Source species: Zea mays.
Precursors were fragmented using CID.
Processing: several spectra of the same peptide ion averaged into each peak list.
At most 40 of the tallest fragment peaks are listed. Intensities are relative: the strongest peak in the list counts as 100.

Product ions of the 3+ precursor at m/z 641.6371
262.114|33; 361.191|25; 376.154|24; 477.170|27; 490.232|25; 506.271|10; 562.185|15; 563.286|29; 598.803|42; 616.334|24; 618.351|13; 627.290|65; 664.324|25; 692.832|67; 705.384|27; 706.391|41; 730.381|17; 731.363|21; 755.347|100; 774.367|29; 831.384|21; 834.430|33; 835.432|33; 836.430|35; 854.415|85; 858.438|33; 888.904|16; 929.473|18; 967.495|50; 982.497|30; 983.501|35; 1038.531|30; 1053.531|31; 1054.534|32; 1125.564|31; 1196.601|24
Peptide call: FNNYGMASALVQHEWR, 0.99
Monoisotopic mass: 1921.8894 Da
Bonds covered: 13 of 15
Organism: Zea mays
Order taken from the database: F1-N2, W15-R16
Annotated peaks: 755.347 [y5], 854.415 [y6], 692.832 [y12++], 627.290 [y4], 967.495 [y7], 598.803 [y10++], 262.114 [b2], 1125.564 [y9], 1038.531 [y8], 774.367 [y13++], 563.286 [y9++], 490.232 [y3], 664.324 [y11++], 361.191 [y2], 376.154 [b3], 1196.601 [y10], 831.384 [y14++]